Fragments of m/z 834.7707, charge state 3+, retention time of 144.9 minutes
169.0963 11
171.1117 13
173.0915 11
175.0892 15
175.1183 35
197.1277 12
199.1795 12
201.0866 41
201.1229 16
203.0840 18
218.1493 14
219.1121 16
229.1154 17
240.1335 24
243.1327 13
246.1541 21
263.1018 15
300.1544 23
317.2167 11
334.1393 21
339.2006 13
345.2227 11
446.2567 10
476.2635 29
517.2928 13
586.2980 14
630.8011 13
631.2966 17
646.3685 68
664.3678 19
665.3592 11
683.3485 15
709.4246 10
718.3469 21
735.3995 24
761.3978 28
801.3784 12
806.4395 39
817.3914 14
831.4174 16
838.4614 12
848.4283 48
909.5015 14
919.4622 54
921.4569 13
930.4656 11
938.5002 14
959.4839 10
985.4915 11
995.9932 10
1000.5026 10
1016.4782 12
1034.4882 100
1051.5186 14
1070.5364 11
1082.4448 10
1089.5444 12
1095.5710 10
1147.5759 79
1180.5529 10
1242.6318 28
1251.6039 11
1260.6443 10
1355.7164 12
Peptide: IEKPAAVEAFDAILDASDGIMVAR
Probability: 99%
Modifications: none; Theoretical neutral mass: 2501.2836 Da; Error: +2.7 ppm; Bonds covered: 16 of 23; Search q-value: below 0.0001; Protein match: Pyruvate kinase (pyk, Q5LMG3); Residues: 218-241; Organism: Ruegeria pomeroyi; Observed mass: 2501.290 Da; Residues whose order the peaks leave open: I1-E2, K3-V7, F10-D11, G19-I20
Interpreted peaks:
169.0963 11 PA internal
171.1117 13 AV internal
173.0915 11 EA-CO internal
175.0892 15 ?
175.1183 35 y1
197.1277 12 ?
199.1795 12 ?
201.0866 41 EA internal
201.1229 16 VE-CO internal
203.0840 18 ?
218.1493 14 ?
219.1121 16 AF internal
229.1154 17 VE internal
240.1335 24 PAA internal
243.1327 13 b2
246.1541 21 y2
263.1018 15 FD internal
300.1544 23 AVE internal
317.2167 11 ?
334.1393 21 AFD internal
339.2006 13 PAAV internal
345.2227 11 y3
446.2567 10 ?
476.2635 29 y4
517.2928 13 ?
586.2980 14 b11²⁺
630.8011 13 ?
631.2966 17 ?
646.3685 68 y6
664.3678 19 ?
665.3592 11 ?
683.3485 15 ?
709.4246 10 b7
718.3469 21 ?
735.3995 24 ?
761.3978 28 y7
801.3784 12 ?
806.4395 39 ?
817.3914 14 ?
831.4174 16 ?
838.4614 12 b8
848.4283 48 y8
909.5015 14 b9
919.4622 54 y9
921.4569 13 ?
930.4656 11 ?
938.5002 14 ?
959.4839 10 ?
985.4915 11 ?
995.9932 10 ?
1000.5026 10 ?
1016.4782 12 y10-H2O
1034.4882 100 y10
1051.5186 14 ?
1070.5364 11 b21-H2O²⁺
1082.4448 10 ?
1089.5444 12 ?
1095.5710 10 ?
1147.5759 79 y11
1180.5529 10 ?
1242.6318 28 b12
1251.6039 11 ?
1260.6443 10 ?
1355.7164 12 b13

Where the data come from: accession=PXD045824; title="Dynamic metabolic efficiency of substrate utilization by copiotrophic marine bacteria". The study's record names Alteromonas macleodii and Ruegeria pomeroyi DSS-3. Digestion of the proteins employed trypsin. What were the spectra measured on? Orbitrap Fusion.